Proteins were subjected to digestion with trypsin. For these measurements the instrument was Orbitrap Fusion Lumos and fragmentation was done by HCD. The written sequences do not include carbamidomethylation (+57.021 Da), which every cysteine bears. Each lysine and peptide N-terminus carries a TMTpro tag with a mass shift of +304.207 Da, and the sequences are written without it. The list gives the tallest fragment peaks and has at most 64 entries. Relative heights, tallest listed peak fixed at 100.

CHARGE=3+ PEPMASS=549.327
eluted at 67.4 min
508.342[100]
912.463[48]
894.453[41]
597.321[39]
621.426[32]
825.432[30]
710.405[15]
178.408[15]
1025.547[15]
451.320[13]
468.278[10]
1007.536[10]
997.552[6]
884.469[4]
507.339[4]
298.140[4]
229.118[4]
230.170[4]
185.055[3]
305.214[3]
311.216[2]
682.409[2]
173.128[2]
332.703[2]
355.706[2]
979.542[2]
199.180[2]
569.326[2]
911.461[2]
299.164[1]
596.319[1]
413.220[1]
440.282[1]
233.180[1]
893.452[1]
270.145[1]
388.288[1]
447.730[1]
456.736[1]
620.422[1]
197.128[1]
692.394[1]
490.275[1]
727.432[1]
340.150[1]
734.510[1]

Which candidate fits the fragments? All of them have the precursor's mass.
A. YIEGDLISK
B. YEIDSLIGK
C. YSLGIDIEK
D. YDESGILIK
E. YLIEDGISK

Answer: B, YEIDSLIGK. The counts of b and y ions that match are 4 for A, 11 for B, 2 for C, 2 for D and 2 for E.

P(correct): 0.99
Fragment annotation:
508.34 y2
912.46 b5
894.45 b5-H2O
597.32 b2
621.43 y3
825.43 b4
710.41 b3
1025.55 b6
451.32 y1
468.28 b1
1007.54 b6-H2O
997.55 a6
884.47 a5
229.12 internal-ID
305.21 whole tag
311.22 y3 2+
682.41 a3
569.33 a2
440.28 a1
692.39 b3-H2O
734.51 y4